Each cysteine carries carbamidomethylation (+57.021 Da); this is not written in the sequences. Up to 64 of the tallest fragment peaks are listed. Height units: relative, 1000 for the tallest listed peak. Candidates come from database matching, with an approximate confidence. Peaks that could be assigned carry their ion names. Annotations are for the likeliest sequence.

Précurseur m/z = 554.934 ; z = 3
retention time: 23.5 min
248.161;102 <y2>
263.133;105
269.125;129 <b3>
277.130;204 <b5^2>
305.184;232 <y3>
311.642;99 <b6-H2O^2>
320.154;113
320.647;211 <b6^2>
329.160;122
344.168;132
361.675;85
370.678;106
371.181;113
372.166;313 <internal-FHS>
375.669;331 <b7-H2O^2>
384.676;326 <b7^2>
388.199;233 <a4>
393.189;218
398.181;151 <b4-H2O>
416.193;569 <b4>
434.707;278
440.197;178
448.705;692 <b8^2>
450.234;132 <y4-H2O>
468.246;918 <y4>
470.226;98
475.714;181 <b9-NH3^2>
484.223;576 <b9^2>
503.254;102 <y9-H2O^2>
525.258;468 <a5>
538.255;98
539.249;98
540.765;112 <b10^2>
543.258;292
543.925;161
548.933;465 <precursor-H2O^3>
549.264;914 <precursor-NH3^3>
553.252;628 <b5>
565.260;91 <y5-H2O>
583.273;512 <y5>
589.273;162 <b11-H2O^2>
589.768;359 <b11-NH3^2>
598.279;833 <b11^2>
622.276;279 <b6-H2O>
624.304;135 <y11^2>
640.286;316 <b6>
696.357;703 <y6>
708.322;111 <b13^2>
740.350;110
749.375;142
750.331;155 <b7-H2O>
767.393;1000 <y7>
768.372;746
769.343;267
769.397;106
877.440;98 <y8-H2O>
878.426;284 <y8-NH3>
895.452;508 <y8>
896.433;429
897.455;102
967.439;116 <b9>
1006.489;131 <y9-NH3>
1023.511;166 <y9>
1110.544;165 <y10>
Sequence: QGT[Dehydrated]FHSQQALDYGTK, 0.85
Calculated mass: 1661.7798 Da | Cleavages seen: 11 of 14 | Precursor neutral mass: 1661.780 Da | Stretches of unproven order: Q1-T3, T14-K15

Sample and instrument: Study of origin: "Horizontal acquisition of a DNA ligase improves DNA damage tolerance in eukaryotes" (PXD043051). Sample from Adineta vaga. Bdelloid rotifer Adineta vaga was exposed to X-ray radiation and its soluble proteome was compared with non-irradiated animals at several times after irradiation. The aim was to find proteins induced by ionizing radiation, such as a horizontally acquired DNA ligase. Protein cleavage by trypsin. Analysis was carried out on timsTOF Pro.